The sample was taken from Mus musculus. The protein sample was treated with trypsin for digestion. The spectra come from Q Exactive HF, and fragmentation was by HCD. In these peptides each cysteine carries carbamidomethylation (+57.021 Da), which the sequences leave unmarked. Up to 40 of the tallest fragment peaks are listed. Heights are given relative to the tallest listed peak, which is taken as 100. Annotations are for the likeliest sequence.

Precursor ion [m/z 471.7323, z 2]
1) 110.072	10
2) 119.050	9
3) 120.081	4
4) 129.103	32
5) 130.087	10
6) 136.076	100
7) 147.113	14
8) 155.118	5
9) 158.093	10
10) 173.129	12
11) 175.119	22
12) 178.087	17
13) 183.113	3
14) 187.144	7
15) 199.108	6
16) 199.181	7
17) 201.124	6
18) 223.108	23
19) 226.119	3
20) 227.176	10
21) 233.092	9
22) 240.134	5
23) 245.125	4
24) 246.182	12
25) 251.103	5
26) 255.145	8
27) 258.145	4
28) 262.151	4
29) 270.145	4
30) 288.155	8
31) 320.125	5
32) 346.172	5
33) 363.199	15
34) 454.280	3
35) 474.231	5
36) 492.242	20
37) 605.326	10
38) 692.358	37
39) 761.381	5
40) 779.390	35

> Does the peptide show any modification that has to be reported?
No modifications to list.

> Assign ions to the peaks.
175.119: y_1, 262.151: y_2, 363.199: y_3, 492.242: y_4, 605.326: y_5, 692.358: y_6, 779.390: y_7, 251.103: b_2, 158.093: y_1-17, 245.125: y_2-17, 346.172: y_3-17, 474.231: y_4-18, 761.381: y_7-18, 233.092: b_2-18, 320.125: b_3-18, 223.108: a_2, 173.129: int SL-28, 183.113: int SL-18, 201.124: int SL, 270.145: int SSL-18, 288.155: int SSL, 136.076: imm. Y

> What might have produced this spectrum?
1. YSSLETSR: 0.99

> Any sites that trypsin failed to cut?
No site was missed.

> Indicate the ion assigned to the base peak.
The peak at m/z 136.076 comes from imm. Y, that is, the immonium ion of tyrosine.

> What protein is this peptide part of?
Geranylgeranyl transferase type-1 subunit beta (Pggt1b, Q8BUY9), residues 40 to 47.